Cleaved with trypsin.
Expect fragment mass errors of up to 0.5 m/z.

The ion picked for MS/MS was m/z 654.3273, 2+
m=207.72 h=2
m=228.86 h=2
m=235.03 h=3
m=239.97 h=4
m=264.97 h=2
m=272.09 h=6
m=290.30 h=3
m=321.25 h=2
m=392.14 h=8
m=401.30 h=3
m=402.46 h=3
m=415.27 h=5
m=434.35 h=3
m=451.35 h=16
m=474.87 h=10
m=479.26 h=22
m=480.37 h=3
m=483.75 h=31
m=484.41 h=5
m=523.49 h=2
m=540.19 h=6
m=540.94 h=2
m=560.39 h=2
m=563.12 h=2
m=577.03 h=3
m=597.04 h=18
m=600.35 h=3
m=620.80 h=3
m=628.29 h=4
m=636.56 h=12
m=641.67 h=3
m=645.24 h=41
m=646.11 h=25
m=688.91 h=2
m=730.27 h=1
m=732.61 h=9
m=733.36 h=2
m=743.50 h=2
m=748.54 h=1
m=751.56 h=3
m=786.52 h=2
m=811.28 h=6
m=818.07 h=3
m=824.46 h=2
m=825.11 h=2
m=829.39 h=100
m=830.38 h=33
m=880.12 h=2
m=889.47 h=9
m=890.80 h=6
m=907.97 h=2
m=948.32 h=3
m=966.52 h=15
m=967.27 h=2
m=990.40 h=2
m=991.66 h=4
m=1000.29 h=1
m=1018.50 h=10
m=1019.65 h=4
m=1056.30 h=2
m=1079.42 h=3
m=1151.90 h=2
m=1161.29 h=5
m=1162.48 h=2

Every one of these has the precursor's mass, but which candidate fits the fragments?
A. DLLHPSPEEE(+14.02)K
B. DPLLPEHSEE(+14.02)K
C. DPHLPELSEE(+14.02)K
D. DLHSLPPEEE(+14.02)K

A = DLLHPSPEEE(+14.02)K.

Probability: 0.90
Annotated peaks: 290.30 = y2+; 829.39 = y7+; 415.27 = y7++; 966.52 = y8+; 483.75 = y8++; 597.04 = y10++; 479.26 = b4+; 889.47 = b8+; 1018.50 = b9+; 272.09 = y2-H2O+; 401.30 = y3-H2O+; 628.29 = y5-NH3+; 474.87 = y8-H2O++; 451.35 = a4+; 480.37 = b4+ 13C; 830.38 = y7+ 13C; 1019.65 = b9+ 13C